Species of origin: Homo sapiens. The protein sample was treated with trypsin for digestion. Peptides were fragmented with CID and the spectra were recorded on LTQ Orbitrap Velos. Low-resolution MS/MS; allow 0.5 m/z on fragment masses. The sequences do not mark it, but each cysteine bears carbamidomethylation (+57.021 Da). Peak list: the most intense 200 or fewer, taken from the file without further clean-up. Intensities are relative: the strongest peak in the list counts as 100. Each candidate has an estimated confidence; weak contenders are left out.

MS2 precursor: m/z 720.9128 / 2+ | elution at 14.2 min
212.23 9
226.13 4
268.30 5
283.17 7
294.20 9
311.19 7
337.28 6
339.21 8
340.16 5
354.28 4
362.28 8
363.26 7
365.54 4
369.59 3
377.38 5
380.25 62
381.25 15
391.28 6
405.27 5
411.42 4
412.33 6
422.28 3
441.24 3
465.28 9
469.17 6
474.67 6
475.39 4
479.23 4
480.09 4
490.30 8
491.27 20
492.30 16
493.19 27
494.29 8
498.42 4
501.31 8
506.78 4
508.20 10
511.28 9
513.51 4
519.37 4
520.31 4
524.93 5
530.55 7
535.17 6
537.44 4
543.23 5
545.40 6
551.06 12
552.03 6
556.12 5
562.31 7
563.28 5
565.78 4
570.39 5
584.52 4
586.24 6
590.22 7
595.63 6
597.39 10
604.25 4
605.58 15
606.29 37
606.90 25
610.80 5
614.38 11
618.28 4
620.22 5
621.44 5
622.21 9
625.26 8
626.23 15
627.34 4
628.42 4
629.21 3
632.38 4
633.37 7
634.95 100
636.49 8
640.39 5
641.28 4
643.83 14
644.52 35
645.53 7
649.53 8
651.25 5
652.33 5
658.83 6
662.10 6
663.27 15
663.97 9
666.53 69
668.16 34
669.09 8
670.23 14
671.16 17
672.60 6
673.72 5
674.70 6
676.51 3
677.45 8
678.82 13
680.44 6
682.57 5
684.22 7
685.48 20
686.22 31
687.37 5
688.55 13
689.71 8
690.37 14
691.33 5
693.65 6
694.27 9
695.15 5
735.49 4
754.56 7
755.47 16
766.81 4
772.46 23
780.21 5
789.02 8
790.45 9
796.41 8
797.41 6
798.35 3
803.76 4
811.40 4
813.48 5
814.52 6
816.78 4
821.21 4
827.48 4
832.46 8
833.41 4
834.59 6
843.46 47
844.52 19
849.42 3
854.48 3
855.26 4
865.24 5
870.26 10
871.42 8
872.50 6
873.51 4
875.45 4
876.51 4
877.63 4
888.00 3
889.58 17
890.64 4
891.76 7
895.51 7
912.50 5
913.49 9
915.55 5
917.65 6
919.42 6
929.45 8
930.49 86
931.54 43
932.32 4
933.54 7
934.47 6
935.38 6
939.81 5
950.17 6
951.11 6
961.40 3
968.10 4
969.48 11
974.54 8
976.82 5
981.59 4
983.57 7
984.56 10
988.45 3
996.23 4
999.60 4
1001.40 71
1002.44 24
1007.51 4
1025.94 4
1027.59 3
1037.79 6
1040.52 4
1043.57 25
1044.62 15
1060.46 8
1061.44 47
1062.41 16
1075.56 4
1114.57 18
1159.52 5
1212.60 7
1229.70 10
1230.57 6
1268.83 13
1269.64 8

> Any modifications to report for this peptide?
Yes, it carries a heavy SILAC label on K10 and a heavy SILAC label on K15.

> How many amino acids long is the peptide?
Number of residues: 15.

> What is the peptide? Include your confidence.
TAGPIASAQK[Label:13C(6)15N(2)]QPAGK[Label:13C(6)15N(2)]
Reliability: very high, 99%

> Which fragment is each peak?
- 212.23: y2
- 283.17: y3
- 362.28: y4-H2O
- 380.25: y4
- 381.25: y4 iso1
- 491.27: y5-NH3
- 493.19: b6-H2O
- 494.29: b6-H2O iso1
- 501.31: y10^2+
- 508.20: y5
- 511.28: b6
- 606.29: y12^2+
- 634.95: y13^2+
- 644.52: y6
- 645.53: y6 iso1
- 772.46: y7
- 843.46: y8
- 844.52: y8 iso1
- 912.50: y9-H2O
- 913.49: y9-NH3
- 930.49: y9
- 931.54: y9 iso1
- 933.54: b10
- 1001.40: y10
- 1002.44: y10 iso1
- 1043.57: b11-H2O
- 1044.62: b11-H2O iso1
- 1061.44: b11
- 1062.41: b11 iso1
- 1114.57: y11
- 1212.60: b13-NH3
- 1229.70: b13
- 1230.57: b13 iso1
- 1268.83: y13

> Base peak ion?
Ion y13^2+ is the peak at m/z 634.95: the last 13 residues (GPIASAQKQPAGK), charge 2+.

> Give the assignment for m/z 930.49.
m/z 930.49 corresponds to y9, i.e. the last 9 residues (SAQKQPAGK), charge 1+.

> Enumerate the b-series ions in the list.
b6, b10, b11 and b13.